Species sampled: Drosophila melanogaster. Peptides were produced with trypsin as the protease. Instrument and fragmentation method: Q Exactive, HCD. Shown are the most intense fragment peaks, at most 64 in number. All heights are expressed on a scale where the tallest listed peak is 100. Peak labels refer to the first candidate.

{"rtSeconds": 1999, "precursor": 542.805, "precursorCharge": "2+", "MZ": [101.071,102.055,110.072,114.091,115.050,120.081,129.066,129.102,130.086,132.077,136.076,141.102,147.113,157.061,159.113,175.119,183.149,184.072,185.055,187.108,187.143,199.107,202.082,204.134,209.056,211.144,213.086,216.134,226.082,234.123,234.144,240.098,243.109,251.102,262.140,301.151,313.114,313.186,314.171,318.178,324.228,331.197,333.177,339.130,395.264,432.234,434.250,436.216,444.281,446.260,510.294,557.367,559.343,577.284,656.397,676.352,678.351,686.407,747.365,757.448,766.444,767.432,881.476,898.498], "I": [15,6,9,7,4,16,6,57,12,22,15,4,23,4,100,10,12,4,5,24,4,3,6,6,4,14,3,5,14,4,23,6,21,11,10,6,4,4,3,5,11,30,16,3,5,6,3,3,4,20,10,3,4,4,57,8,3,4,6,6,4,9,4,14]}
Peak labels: {"a2": 159.113, "y1-H2O": 129.102, "y6": 656.397, "b2": 187.108, "y1": 147.113, "internal NQ": 243.109, "y4": 446.260, "y3": 333.177, "imm Q": 101.071, "internal PI": 211.144, "y8": 898.498, "y1-NH3": 130.086, "internal PI-CO": 183.149, "internal PIL": 324.228, "y2": 262.140, "internal PILAD": 510.294, "y7-NH3": 767.432, "b3": 301.151, "internal PILA": 395.264, "y5": 559.343, "y7-H2O": 766.444, "y8-NH3": 881.476}
What it could be:
1. SVNQPILADK [99%]
Intensity explained: 60%; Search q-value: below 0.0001; Precursor neutral mass: 1083.595 Da